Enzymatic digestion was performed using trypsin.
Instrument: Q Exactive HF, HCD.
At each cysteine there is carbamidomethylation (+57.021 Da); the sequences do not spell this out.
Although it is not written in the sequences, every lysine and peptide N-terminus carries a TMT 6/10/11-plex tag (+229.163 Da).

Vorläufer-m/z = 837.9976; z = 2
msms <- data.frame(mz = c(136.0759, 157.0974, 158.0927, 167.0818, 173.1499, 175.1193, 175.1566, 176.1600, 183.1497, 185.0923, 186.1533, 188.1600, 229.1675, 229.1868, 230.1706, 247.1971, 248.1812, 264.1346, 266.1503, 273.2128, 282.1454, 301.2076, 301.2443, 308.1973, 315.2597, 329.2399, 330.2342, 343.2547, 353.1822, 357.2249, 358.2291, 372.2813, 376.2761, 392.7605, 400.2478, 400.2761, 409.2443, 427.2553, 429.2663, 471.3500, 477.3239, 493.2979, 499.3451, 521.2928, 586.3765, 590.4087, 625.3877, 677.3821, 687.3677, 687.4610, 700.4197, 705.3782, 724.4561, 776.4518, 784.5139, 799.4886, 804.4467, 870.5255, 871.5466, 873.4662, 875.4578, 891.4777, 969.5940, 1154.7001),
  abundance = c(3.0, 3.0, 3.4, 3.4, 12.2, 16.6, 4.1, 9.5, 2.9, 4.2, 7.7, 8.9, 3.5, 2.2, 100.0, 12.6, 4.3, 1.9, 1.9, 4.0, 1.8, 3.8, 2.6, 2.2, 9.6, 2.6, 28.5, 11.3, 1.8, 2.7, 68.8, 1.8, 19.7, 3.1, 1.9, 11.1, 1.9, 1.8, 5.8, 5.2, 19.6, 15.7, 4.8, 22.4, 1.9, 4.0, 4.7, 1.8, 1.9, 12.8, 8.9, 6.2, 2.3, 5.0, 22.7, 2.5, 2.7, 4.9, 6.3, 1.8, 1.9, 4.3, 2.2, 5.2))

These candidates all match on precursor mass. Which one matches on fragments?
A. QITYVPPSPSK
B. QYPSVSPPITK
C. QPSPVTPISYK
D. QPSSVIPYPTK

Candidate B. The counts of b and y ions that match are 2 for A, 13 for B, 2 for C and 3 for D.

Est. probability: 99%
Annotated peaks:
imm. Y: 136.0759
internal-PS-CO: 157.0974
internal-PS-H2O: 167.0818
internal-PS: 185.0923
whole tag: 230.1706
internal-SPP-H2O: 264.1346
internal-SPP: 282.1454
internal-PPI: 308.1973
a1: 330.2342
b1: 358.2291
y1: 376.2761
y5²⁺: 392.7605
internal-PPIT: 409.2443
y2: 477.3239
a2: 493.2979
b2: 521.2928
y3: 590.4087
a4: 677.3821
b4-H2O: 687.3677
y4: 687.4610
b4: 705.3782
a5: 776.4518
y5: 784.5139
b5: 804.4467
y6: 871.5466
b6-H2O: 873.4662
b6: 891.4777
y9: 1154.7001
Likely interfering peptide: LGVSNVAVVTTNDR, 2+, precursor 837.48. Ions: y1 175.1193, b2 400.2761, b3 499.3451, b4 586.3765, b5 700.4197, b6 799.4886, b7 870.5255, y8 875.4578, b8 969.5940